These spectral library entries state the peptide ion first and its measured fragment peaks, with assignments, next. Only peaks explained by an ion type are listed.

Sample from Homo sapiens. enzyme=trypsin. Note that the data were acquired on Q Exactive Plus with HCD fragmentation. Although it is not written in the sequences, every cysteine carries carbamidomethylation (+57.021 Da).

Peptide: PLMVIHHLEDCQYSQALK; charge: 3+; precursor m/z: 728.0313
102.055 = 1821 = Imm-E
104.053 = 733 = Imm-M
110.072 = 6611 = Imm-H
129.102 = 4138 = y1-H2O
130.087 = 979 = y1-NH3
136.076 = 9999 = Imm-Y
147.113 = 3672 = y1
183.149 = 8246 = a2
211.144 = 5839 = b2
260.197 = 1218 = y2
342.182 = 972 = b3
664.306 = 935 = b11-H2O^2
746.350 = 1808 = y12^2
814.877 = 1195 = y13^2
920.950 = 1278 = y15^2
986.465 = 3481 = y16^2
1043.007 = 1302 = y17^2
1241.541 = 1418 = y10
1354.634 = 1154 = y11
Posterior probability: 99%

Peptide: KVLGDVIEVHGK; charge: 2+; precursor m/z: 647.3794
101.108 = 333 = a1
110.072 = 2549 = Imm-H
129.102 = 9999 = y1-H2O
130.086 = 285 = y1-NH3
147.112 = 817 = y1
185.165 = 1085 = int VL-CO
186.122 = 250 = y2-H2O
195.088 = 287 = int HG
204.134 = 1522 = y2
210.159 = 543 = b2-H2O
211.143 = 556 = b2-NH3
213.159 = 258 = int VL
228.171 = 996 = b2
323.181 = 226 = y3-H2O
323.243 = 256 = b3-H2O
341.193 = 2652 = y3
341.252 = 245 = b3
385.207 = 283 = int VLGD
419.244 = 517 = b8-NH3^2
440.264 = 1043 = y4
533.798 = 326 = y10^2
545.814 = 310 = b10^2
569.301 = 876 = y5
574.332 = 423 = b11^2
638.374 = 243 = prec-H2O^2
682.386 = 955 = y6
781.450 = 661 = y7
854.490 = 485 = b8
896.477 = 345 = y8
953.505 = 2075 = y9
1066.593 = 3755 = y10
1090.617 = 268 = b10
1165.644 = 1122 = y11
Posterior probability: 99%

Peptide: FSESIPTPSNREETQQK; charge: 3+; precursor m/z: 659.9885
101.071 = 706 = Imm-Q
102.055 = 424 = Imm-E
120.081 = 5886 = Imm-F
129.102 = 1593 = y1-H2O
130.086 = 480 = y1-NH3
147.112 = 988 = y1
171.112 = 1433 = int PT-CO
173.128 = 674 = int SI-CO
199.107 = 1181 = int PT
201.123 = 355 = int SI
207.111 = 1718 = a2
217.099 = 1163 = b2-H2O
235.105 = 1339 = b2
258.145 = 497 = y2-NH3
275.172 = 662 = y2
286.103 = 1122 = int SES-H2O
304.113 = 745 = int SES
346.139 = 898 = b3-H2O
433.170 = 1845 = b4-H2O
451.181 = 794 = b4
504.278 = 599 = y4
546.257 = 364 = b5-H2O
599.789 = 381 = b11-H2O^2
600.287 = 646 = b11-NH3^2
608.799 = 5145 = b11^2
664.316 = 699 = b12-H2O^2
698.841 = 1043 = y12-H2O^2
707.848 = 9999 = y12^2
764.385 = 787 = y13^2
807.915 = 643 = y14^2
872.431 = 883 = y15^2
915.941 = 594 = y16^2
1119.540 = 418 = y9
1199.554 = 324 = b11-NH3
1216.589 = 1875 = b11
1414.690 = 977 = y12
Posterior probability: 99%